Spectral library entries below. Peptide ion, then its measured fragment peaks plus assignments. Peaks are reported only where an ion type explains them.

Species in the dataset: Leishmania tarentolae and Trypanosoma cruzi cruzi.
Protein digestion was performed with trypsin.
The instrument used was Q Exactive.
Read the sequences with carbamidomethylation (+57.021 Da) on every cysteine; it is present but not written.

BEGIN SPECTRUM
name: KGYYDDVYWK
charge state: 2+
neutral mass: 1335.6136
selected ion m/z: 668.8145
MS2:
129.103 = 100 [y1-H2O]
130.086 = 32 [y1-NH3]
136.076 = 41 [Imm-Y]
147.113 = 36 [y1]
159.092 = 68 [Imm-W]
186.124 = 19 [b2]
333.192 = 49 [y2]
496.256 = 15 [y3]
742.307 = 14 [b6]
841.376 = 19 [b7]
988.422 = 11 [y7]
1004.422 = 19 [b8]
1208.519 = 25 [y9]
END SPECTRUM
Estimated probability: 0.99

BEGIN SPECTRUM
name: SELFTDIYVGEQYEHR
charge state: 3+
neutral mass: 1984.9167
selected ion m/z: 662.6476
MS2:
175.119 = 13 [y1]
189.087 = 75 [a2]
217.081 = 100 [b2]
233.165 = 14 [internal LF-CO]
249.123 = 5 [internal FT]
261.158 = 9 [internal LF]
277.154 = 5 [internal IY]
302.170 = 5 [a3]
312.179 = 18 [y2]
330.165 = 34 [b3]
346.138 = 9 [internal FTD-H2O]
364.148 = 17 [internal FTD]
392.182 = 6 [internal DIY]
441.218 = 6 [y3]
449.239 = 11 [a4]
459.706 = 5 [y7^2+]
477.233 = 13 [b4]
509.242 = 6 [y8^2+]
590.770 = 8 [y9^2+]
604.282 = 10 [y4]
647.313 = 5 [y10^2+]
647.816 = 6 [y10^2+ iso1]
732.339 = 13 [y5]
755.348 = 7 [y12^2+]
755.854 = 10 [y12^2+ iso1]
861.376 = 10 [y6]
918.404 = 83 [y7]
1017.473 = 43 [y8]
1180.536 = 41 [y9]
1293.622 = 6 [y10]
1408.652 = 6 [y11]
END SPECTRUM
Estimated probability: 0.99